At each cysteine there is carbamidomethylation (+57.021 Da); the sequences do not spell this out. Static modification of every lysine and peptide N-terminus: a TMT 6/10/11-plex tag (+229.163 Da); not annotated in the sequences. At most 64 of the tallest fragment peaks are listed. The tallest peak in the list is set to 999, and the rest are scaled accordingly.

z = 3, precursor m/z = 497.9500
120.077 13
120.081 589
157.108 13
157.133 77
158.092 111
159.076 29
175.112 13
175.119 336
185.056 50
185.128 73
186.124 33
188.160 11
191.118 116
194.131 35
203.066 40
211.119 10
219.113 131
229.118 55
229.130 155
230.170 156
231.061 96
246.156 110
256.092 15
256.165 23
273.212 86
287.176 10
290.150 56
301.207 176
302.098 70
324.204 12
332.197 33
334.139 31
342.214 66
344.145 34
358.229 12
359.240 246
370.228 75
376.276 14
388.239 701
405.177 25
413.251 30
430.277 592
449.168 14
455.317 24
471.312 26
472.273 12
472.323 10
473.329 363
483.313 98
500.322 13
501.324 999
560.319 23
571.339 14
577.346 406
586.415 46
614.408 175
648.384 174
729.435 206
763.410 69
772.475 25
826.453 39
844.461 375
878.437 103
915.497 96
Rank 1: ASLIDDAFALAR
Estimated probability: 99%
PTMs: only the fixed ones
Molecular formula: C64[13C]4H111N16[15N]O20
Theoretical neutral mass: 1490.8296 Da
Backbone bonds with an ion: 11 of 11
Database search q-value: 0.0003
Taxon: Homo sapiens
Residues whose order the peaks leave open: none
Ion assignments: 120.08: F immonium, 157.11: y1-H2O, 157.13: internal AL-CO, 158.09: y1-NH3, 175.12: y1, 185.13: internal AL, 191.12: internal AF-CO, 203.07: internal DD-CO, 219.11: internal AF, 229.12: internal ID, 229.13: y2-NH3, 230.17: whole tag, 231.06: internal DD, 246.16: y2, 256.17: internal ALA, 273.21: a1, 290.15: internal AFA, 301.21: b1, 302.10: internal DDA, 332.20: internal FAL, 334.14: internal DAF, 342.21: y3-NH3, 344.15: internal IDD, 359.24: y3, 370.23: b2-H2O, 388.24: b2, 405.18: internal DAFA, 413.25: y4-NH3, 430.28: y4, 449.17: internal DDAF, 473.33: a3, 483.31: b3-H2O, 501.32: b3, 560.32: y5-NH3, 577.35: y5, 586.42: a4, 614.41: b4, 648.38: y6, 729.44: b5, 763.41: y7, 826.45: b6-H2O, 844.46: b6, 878.44: y8, 915.50: b7

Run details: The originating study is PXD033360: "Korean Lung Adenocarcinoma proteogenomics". The sample derives from Homo sapiens. The proteins underwent trypsin digestion. Fragmentation by HCD; spectra measured on Q Exactive.